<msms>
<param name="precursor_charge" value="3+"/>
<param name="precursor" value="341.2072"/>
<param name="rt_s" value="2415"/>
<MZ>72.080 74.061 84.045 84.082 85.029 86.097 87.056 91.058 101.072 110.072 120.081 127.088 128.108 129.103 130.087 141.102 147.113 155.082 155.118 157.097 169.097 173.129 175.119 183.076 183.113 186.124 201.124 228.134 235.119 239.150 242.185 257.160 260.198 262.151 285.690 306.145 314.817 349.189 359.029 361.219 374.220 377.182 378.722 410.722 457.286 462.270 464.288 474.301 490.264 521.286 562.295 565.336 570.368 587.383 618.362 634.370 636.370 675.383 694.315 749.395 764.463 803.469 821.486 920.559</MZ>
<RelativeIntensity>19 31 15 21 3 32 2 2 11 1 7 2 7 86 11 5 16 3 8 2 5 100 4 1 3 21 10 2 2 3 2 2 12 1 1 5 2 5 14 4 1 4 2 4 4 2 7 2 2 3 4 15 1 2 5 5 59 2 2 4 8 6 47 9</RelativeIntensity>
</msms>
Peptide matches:
- TVGKATGFLK [very high, 99%]
Modified residues: none | Calculated mass: 1020.5968 Da | Precursor mass error: +2.9 ppm | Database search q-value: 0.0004 | Source protein: ATP-citrate synthase (ACLY, P53396) | Protein positions: 94-103 | Neutral mass: 1020.600 Da
Annotation: 147.113 y1 +K; 74.061 y1²⁺; 260.198 y2 +L; 464.288 y4 +GF; 565.336 y5 +T; 636.370 y6 +A; 764.463 y7 +K; 821.486 y8 +G; 920.559 y9 +V; 201.124 b2 +TV; 129.103 y1-H2O; 130.087 y1-NH3; 242.185 y2-H2O; 618.362 y6-H2O; 183.113 b2-H2O; 173.129 a2; 157.097 int VG; 186.124 int GK; 257.160 int GKA; 306.145 int TGF; 377.182 int ATGF; 72.080 imm. V; 84.082 imm. K-NH3; 86.097 imm. L/I; 120.081 imm. F

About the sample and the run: Source species: Homo sapiens. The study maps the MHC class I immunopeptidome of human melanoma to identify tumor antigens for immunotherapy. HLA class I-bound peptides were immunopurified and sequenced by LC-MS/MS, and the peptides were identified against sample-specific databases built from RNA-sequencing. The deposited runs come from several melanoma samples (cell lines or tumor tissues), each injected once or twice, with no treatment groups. Experimental condition: extract: MHC class I immunoprecipitated peptides. Was there a digestion step? No, the peptides were measured without protease treatment. Analysis was carried out on orbitrap.